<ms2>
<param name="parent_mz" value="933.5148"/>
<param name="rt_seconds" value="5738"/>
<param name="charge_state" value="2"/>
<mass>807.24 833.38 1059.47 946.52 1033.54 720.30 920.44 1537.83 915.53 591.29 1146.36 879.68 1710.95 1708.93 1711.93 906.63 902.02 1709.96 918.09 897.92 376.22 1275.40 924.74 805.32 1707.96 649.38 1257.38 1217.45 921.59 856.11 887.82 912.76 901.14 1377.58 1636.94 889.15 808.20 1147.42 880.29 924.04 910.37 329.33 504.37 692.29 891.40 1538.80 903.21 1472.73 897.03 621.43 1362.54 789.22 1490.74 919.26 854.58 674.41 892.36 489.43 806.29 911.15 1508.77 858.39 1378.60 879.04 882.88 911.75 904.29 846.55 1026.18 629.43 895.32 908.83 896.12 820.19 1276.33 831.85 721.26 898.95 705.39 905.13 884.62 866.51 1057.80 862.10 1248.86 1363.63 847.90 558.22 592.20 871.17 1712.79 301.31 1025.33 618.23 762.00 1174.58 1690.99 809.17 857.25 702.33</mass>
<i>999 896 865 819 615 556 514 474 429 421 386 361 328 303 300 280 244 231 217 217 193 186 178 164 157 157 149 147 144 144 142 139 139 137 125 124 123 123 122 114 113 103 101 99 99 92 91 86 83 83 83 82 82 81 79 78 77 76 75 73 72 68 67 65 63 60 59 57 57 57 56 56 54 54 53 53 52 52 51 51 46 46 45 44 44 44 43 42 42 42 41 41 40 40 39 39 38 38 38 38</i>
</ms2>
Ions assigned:
376.22  y1 +K[TMT6plex]
504.37  y2 +Q
591.29  y3 +S
807.24  y5 +SE
920.44  y6 +I
1033.54  y7 +L
1377.58  y10 +C[Carbamidomethyl]AL
1537.83  y11 +C[Carbamidomethyl]
329.33  b1 +[TMT6plex]-V
649.38  b3 +C[Carbamidomethyl]C[Carbamidomethyl]
833.38  b5 +AL
946.52  b6 +L
1059.47  b7 +I
1362.54  b10 +SES
1490.74  b11 +Q
1472.73  b11-H2O
301.31  a1
692.29  a4
805.32  a5
720.30  y4 or b4
924.74  prec-H2O²⁺
592.20  y3 iso1
808.20  y5 iso1
921.59  y6 iso1
1363.63  b10 iso1
1378.60  y10 iso1
1538.80  y11 iso1
Candidates:
* [TMT6plex]-VC[Carbamidomethyl]C[Carbamidomethyl]ALLISESQK[TMT6plex]	high, 99%
Matched intensity: 50%
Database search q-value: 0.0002
From protein: Zinc finger protein 346 (ZNF346, Q9UL40)
Protein positions: 77-88
Taxon: Homo sapiens

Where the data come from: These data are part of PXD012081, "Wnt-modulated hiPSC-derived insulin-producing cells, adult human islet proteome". The sample is from Homo sapiens. Sample details: run type: fraction series; material: hiPSC-derived pancreatic endocrine cells and adult pancreatic islets (mixed in TMT pool); extract: basic pH reversed-phase peptide fraction. Digestion enzyme: trypsin. MS/MS on Orbitrap Fusion, fragmentation by CID. Fragments were measured at unit resolution, so match them within 0.5 m/z.